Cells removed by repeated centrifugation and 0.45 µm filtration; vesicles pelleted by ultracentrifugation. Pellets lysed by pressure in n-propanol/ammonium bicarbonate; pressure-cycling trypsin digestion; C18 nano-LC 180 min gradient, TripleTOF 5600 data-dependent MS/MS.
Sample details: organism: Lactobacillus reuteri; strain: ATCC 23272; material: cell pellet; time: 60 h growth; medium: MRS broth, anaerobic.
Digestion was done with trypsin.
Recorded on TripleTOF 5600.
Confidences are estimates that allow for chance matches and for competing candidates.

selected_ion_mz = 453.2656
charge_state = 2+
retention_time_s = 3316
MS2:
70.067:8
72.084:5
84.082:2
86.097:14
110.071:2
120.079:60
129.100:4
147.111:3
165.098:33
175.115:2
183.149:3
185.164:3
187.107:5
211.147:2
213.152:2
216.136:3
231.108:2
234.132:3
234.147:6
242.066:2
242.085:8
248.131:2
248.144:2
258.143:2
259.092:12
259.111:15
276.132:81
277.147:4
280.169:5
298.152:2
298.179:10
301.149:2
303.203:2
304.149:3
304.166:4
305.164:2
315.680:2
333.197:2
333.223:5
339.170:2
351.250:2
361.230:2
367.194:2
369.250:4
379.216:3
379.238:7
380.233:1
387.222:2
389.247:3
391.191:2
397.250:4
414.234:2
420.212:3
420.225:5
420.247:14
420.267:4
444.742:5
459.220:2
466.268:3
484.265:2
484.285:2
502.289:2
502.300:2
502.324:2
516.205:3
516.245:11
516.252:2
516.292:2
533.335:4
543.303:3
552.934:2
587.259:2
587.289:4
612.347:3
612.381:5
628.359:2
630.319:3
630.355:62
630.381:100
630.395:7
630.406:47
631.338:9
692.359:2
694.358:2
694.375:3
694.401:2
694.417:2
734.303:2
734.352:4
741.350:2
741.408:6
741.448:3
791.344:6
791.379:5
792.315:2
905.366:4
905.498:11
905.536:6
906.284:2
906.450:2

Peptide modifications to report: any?
No modification to report.

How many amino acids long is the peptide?
Number of residues: 8.

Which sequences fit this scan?
FQPLSVSK
Posterior probability: 0.99
Other contenders: nothing close

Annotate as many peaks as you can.
147.111 y1, 234.147 y2, 333.223 y3, 420.247 y4, 533.335 y5, 630.381 y6, 276.132 b2, 129.100 y1-H2O, 216.136 y2-H2O, 516.292 y5-NH3, 612.381 y6-H2O, 259.111 b2-NH3, 741.408 b7-H2O, 248.144 a2, 444.742 p-NH3^2+, 183.149 int PL-CO, 187.107 int SV, 211.147 int PL, 280.169 int PLS-H2O, 298.179 int PLS, 387.222 int LSVS, 397.250 int PLSV, 484.285 int PLSVS, 70.067 immonium P, 84.082 immonium K-NH3, 86.097 immonium L/I, 120.079 immonium F

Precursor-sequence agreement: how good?
Theoretical m/z = 453.2582, thus error = +16.4 ppm.